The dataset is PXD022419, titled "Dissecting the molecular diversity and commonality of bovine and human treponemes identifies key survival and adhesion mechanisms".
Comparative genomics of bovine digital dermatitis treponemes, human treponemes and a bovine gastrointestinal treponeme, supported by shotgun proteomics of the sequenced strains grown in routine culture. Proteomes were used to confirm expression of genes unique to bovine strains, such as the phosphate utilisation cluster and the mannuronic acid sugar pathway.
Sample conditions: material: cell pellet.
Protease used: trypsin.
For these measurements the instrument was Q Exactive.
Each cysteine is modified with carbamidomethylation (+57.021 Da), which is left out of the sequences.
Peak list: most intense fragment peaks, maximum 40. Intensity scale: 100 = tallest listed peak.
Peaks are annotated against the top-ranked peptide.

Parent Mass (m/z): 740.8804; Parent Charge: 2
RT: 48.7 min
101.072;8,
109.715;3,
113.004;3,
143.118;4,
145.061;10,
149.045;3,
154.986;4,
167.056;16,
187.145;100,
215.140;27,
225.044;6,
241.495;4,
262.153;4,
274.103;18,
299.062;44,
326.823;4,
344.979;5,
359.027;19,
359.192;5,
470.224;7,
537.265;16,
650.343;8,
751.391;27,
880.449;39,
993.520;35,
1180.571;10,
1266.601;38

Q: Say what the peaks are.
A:
262.153 y2 +SR
537.265 y5 +STS
650.343 y6 +L
751.391 y7 +T
880.449 y8 +E
993.520 y9 +I
1266.601 y12 +SGE
215.140 b2 +TL
359.192 b4 +SG
470.224 b5-H2O
187.145 a2
145.061 internal SG
274.103 internal SGE

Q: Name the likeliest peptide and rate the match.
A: TLSGEIETLSTSSR
Confidence: very strong

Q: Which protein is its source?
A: Methyl-accepting chemotaxis protein (HMPREF9195_01424, A0AA87NLM5, Treponema medium), residues 564 to 577.